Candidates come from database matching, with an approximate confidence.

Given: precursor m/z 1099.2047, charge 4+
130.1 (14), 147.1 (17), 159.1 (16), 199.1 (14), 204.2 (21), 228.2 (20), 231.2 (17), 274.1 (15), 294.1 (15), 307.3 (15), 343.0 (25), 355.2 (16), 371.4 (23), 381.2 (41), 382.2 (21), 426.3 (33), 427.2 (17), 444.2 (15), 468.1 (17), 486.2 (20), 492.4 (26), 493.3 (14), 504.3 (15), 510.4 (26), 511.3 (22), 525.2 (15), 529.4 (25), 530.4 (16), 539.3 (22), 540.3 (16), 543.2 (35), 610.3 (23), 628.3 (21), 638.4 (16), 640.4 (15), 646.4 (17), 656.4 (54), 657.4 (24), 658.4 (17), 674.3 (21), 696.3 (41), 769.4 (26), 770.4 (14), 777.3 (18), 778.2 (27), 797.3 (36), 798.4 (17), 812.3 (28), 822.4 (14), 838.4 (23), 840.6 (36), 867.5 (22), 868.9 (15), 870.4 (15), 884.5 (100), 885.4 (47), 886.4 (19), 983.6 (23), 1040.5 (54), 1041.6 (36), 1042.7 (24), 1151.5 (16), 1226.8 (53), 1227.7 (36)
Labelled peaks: -
Interpretation: no peptide assigned
Precursor neutral mass: 4392.790 Da

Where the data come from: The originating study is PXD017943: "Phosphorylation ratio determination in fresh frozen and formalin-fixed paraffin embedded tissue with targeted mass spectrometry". Material from Homo sapiens was analysed. Recorded for this sample: material: fresh frozen brain tissue; clinical group: normal brain. The instrument used was Orbitrap Fusion Lumos. Fragment tolerance: 0.5 m/z.